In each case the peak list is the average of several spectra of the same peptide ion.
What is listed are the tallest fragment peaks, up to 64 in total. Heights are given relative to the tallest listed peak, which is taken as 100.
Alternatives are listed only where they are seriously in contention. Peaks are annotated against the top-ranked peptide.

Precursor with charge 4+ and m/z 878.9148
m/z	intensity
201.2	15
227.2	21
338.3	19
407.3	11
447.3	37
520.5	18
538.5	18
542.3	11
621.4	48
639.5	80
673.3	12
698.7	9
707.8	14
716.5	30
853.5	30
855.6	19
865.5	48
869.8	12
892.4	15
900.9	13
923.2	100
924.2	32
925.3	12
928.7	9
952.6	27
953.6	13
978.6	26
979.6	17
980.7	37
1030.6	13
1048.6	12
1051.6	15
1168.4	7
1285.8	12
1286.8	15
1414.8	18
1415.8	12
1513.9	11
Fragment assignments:
447.3,y5
716.5,y8 +GVL
853.5,y9 +H
952.6,y10 +V
1051.6,y11 +V
1285.8,y13 +SM[Oxidation]
1414.8,y14 +E
1513.9,y15 +V
923.2,y18^2+ +PYA
980.7,y19^2+ +D
1030.6,y29^3+
201.2,b2 +SL
338.3,b3 +H
538.5,b5 +SL
639.5,b6 +T
865.5,b8 +PE
978.6,b9 +I
542.3,y6-18
407.3,b4-18
621.4,b6-18
1048.6,b10-17
953.6,y10 13C
979.6,b9 13C
1415.8,y14 13C
ID: SLHSLTPEISDEDEDPYAVESM[Oxidation]VVHGVLDAGGK
Match probability: 99%
Other candidates: none in contention
Mods: oxidation on M22 | Elemental formula: C150H234N38O57S | Calculated monoisotopic mass: 3511.6301 Da | Intensity explained: 76% | Residues whose order the peaks leave open: S1-L2, P7-E8, S10-E14, P16-A18, S21-M22, G26-L28, D29-K33

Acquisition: Species sampled: Zea mays. Fragmented by HCD. Fragments were measured at unit resolution, so match them within 0.5 m/z.